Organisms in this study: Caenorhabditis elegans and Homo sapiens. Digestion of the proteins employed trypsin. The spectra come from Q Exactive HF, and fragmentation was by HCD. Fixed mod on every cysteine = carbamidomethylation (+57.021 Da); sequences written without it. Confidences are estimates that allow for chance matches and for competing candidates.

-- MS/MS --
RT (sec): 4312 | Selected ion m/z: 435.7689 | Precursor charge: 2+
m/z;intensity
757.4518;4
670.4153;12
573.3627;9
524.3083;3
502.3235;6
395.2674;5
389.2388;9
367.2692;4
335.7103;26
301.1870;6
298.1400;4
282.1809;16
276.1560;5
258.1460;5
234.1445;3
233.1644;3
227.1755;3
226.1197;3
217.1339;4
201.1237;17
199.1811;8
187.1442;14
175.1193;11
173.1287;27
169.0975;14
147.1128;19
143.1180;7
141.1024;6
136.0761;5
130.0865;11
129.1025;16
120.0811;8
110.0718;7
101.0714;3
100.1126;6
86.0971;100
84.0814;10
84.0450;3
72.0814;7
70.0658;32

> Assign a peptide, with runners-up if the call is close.
ISPALLEK
Confidence: 0.99

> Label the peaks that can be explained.
y1+ at 147.1128, y2+ at 276.1560, y3+ at 389.2388, y4+ at 502.3235, y5+ at 573.3627, y6+ at 670.4153, y6++ at 335.7103, y7+ at 757.4518, b2+ at 201.1237, y1-H2O+ at 129.1025, y1-NH3+ at 130.0865, y2-H2O+ at 258.1460, a2+ at 173.1287, int PA-CO at 141.1024, int PA at 169.0975, int LL-CO at 199.1811, int LL at 227.1755, int PAL at 282.1809, int PALL at 395.2674, int PALLE at 524.3083, immonium P at 70.0658, immonium E-H2O at 84.0450, immonium K-NH3 at 84.0814, immonium L/I at 86.0971

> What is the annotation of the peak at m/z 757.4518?
Ion y7+ is the peak at m/z 757.4518: the last 7 residues (SPALLEK), charge 1+.

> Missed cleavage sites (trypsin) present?
No.

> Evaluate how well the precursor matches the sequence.
Error in ppm: +1.2 (calculated m/z 435.7684).

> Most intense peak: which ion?
The annotation at m/z 86.0971 is immonium L/I, which stands for the immonium ion of leucine or isoleucine.